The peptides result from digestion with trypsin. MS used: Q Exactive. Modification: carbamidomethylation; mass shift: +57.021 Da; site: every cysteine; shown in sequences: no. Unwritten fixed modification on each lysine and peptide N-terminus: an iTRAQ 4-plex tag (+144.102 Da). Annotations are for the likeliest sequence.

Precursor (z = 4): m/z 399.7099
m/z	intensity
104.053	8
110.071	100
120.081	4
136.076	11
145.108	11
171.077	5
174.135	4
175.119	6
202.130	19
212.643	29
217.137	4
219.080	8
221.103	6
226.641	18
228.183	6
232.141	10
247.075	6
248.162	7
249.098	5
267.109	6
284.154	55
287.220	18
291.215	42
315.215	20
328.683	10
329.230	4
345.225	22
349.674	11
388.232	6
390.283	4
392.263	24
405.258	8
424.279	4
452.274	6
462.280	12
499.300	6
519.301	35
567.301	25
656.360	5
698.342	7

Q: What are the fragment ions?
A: {"291.215": "y1", "405.258": "y2", "462.280": "y3", "519.301": "y4", "656.360": "y5", "328.683": "y5²⁺", "202.130": "b1", "315.215": "b2", "452.274": "b3", "226.641": "b3²⁺", "567.301": "b4", "284.154": "b4²⁺", "698.342": "b5", "349.674": "b5²⁺", "388.232": "y2-NH3", "174.135": "a1", "287.220": "a2", "424.279": "a3", "219.080": "internal-DM-CO", "247.075": "internal-DM", "249.098": "internal-EH-H2O", "267.109": "internal-EH", "104.053": "imm. M", "110.071": "imm. H", "145.108": "intact tag"}

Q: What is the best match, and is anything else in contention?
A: GIHDMLEHGGNK (99%)

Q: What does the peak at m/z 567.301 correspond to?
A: It is b4 at m/z 567.301: the first 4 residues (GIHD), charge 1+.

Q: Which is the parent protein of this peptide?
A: Parkin coregulated gene protein homolog (Pacrg, Q9DAK2), residues 114 to 125.

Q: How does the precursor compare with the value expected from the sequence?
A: The calculated m/z comes out at 399.7105, for an error of -1.5 ppm.

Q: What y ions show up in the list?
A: y1, y2, y3, y4 and y5.